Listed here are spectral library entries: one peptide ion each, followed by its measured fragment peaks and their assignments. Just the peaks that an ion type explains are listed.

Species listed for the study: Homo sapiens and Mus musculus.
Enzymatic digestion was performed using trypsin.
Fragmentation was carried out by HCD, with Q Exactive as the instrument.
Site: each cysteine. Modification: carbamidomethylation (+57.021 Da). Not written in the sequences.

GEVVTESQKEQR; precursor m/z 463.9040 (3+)
1005.510 = 44 "y8"
904.446 = 24 "y7"
775.406 = 42 "y6"
688.379 = 9 "y5"
602.320 = 40 "y10^2+"
560.309 = 13 "y4"
552.787 = 81 "y9^2+"
503.252 = 100 "y8^2+"
494.250 = 26 "y8-H2O^2+"
458.233 = 10 "prec-NH3^3+"
452.726 = 11 "y7^2+"
388.205 = 13 "y6^2+"
303.177 = 27 "y2"
286.139 = 10 "b3"
231.098 = 11 "int TE"
199.144 = 13 "int VV"
187.071 = 83 "b2"
175.119 = 32 "y1"
171.150 = 46 "int VV-CO"
159.077 = 89 "a2"
112.087 = 9 "immonium R-NH3"
102.055 = 15 "immonium E"
Match confidence: high